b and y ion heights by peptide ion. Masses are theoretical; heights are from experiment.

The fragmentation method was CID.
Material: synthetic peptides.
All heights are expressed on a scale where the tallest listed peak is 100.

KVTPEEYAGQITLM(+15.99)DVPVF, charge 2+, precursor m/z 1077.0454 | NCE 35
(329.2183 2) (b3)
(362.2074 39) (y3)
(426.2711 1) (b4)
(461.2758 3) (y4)
(488.2427 1) (b9 2+)
(552.2720 1) (b10 2+)
(555.3137 2) (b5)
(576.3028 10) (y5)
(659.3379 1) (b12 2+)
(684.3563 5) (b6)
(723.3382 4) (y6)
(789.3976 3) (b14 2+)
(836.4222 5) (y7)
(846.9111 18) (b15 2+)
(847.4196 18) (b7)
(896.4453 42) (b16 2+)
(918.4567 16) (b8)
(937.4699 11) (y8)
(944.9717 4) (b17 2+)
(975.4782 6) (b9)
(994.5059 47) (b18 2+)
(1050.5540 7) (y9)
(1103.5367 15) (b10)
(1178.6125 1) (y10)
(1216.6208 34) (b11)
(1235.6340 8) (y11)
(1306.6711 3) (y12)
(1317.6685 7) (b12)
(1430.7526 11) (b13)
(1469.7345 3) (y13)
(1577.7880 5) (b14)
(1598.7771 1) (y14)
(1692.8149 4) (b15)
(1727.8197 3) (y15)
(1791.8833 100) (b16)
(1824.8724 4) (y16)
(1925.9202 1) (y17)

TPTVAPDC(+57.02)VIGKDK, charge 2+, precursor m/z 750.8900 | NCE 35
(262.1397 4) (y2)
(300.1554 3) (b3)
(390.2347 2) (y3)
(399.2238 9) (b4)
(410.2233 1) (y7 2+)
(447.2562 9) (y4)
(467.7368 1) (y8 2+)
(470.2609 13) (b5)
(516.2631 8) (y9 2+)
(551.7817 10) (y10 2+)
(560.3402 6) (y5)
(567.3137 3) (b6)
(601.3159 6) (y11 2+)
(620.3237 4) (b12 2+)
(651.8397 23) (y12 2+)
(659.4086 3) (y6)
(677.8372 7) (b13 2+)
(682.3406 9) (b7)
(700.3661 16) (y13 2+)
(819.4393 18) (y7)
(842.3713 2) (b8)
(934.4662 3) (y8)
(941.4397 3) (b9)
(1031.5190 100) (y9)
(1054.5238 7) (b10)
(1102.5562 59) (y10)
(1111.5452 2) (b11)
(1201.6245 9) (y11)
(1239.6401 6) (b12)
(1302.6722 7) (y12)
(1354.6671 4) (b13)
(1399.7250 1) (y13)

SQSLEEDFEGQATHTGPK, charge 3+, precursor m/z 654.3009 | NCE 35
(216.0979 5) (b2)
(244.1656 1) (y2)
(270.1505 1) (y5 2+)
(301.1870 1) (y3)
(303.1299 1) (b3)
(356.1928 1) (y7 2+)
(402.2347 1) (y4)
(416.2140 1) (b4)
(420.2221 1) (y8 2+)
(448.7329 1) (y9 2+)
(513.2542 1) (y10 2+)
(539.2936 2) (y5)
(545.2566 2) (b5)
(586.7884 3) (y11 2+)
(640.3413 3) (y6)
(674.2991 1) (b6)
(708.8231 6) (y13 2+)
(711.3784 2) (y7)
(773.3444 17) (y14 2+)
(780.3340 2) (b14 2+)
(789.3261 2) (b7)
(829.8865 14) (y15 2+)
(839.4370 1) (y8)
(859.3687 2) (b16 2+)
(873.4025 100) (y16 2+)
(896.4584 1) (y9)
(936.3945 1) (b8)
(937.4318 1) (y17 2+)
(1025.5011 1) (y10)
(1065.4371 1) (b9)
(1122.4586 1) (b10)
(1172.5695 1) (y11)
(1250.5172 1) (b11)
(1287.5964 1) (y12)

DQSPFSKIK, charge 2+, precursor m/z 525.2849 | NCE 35
(147.1128 1) (y1)
(244.0928 38) (b2)
(260.1969 4) (y2)
(331.1248 20) (b3)
(360.2262 5) (y6 2+)
(388.2918 2) (y3)
(395.6901 3) (b7 2+)
(403.7422 11) (y7 2+)
(428.1776 1) (b4)
(452.2322 1) (b8 2+)
(467.7715 82) (y8 2+)
(475.3239 7) (y4)
(575.2460 2) (b5)
(622.3923 4) (y5)
(662.2780 2) (b6)
(719.4450 100) (y6)
(790.3730 5) (b7)
(806.4771 87) (y7)
(903.4570 22) (b8)

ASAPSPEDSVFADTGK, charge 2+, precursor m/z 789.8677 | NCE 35
(230.1135 1) (b3)
(305.1819 3) (y3)
(327.1663 1) (b4)
(414.1983 1) (b5)
(420.2089 2) (y4)
(470.2245 1) (y9 2+)
(491.2460 3) (y5)
(511.2511 1) (b6)
(534.7458 1) (y10 2+)
(583.2722 17) (y11 2+)
(626.7882 2) (y12 2+)
(638.3144 6) (y6)
(640.2937 1) (b7)
(675.3146 100) (y13 2+)
(710.8332 35) (y14 2+)
(737.3828 2) (y7)
(754.3492 1) (y15 2+)
(755.3206 2) (b8)
(824.4149 5) (y8)
(842.3527 1) (b9)
(939.4418 3) (y9)
(941.4211 2) (b10)
(1068.4844 1) (y10)
(1088.4895 1) (b11)
(1159.5266 1) (b12)
(1165.5371 20) (y11)
(1252.5692 3) (y12)
(1274.5536 2) (b13)
(1349.6219 6) (y13)
(1375.6012 1) (b14)
(1420.6591 1) (y14)
(1432.6227 1) (b15)
(1507.6910 1) (y15)